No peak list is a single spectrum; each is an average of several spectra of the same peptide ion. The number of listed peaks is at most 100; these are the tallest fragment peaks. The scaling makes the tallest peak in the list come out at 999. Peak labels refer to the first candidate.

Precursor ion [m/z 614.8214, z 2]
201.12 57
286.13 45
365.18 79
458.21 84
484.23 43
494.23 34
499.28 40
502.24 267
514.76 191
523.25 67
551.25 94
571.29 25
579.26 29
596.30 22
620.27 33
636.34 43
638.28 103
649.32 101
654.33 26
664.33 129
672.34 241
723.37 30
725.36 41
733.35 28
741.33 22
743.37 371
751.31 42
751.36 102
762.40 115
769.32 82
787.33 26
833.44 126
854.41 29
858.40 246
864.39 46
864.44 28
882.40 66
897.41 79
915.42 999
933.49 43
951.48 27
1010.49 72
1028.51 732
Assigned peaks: 201.12 (b2), 286.13 (int(LGD)), 365.18 (y3), 458.21 (y9^2+), 484.23 (y4-H2O), 502.24 (y4), 514.76 (y10^2+), 571.29 (y11^2+), 654.33 (y6-H2O), 672.34 (y6), 725.36 (y7-H2O), 743.37 (y7), 858.40 (y8), 864.44 (b9), 897.41 (y9-H2O), 915.42 (y9), 951.48 (b10), 1010.49 (y10-H2O), 1028.51 (y10)
Ranking: {"SILGDAGLHSMK": "99%"}
Chemical formula: C52H89N15O17S
Bonds covered: 9 of 11
Stretches of unproven order: G7-L8, M11-K12

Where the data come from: Sample organism: Zea mays. Fragmentation | CID.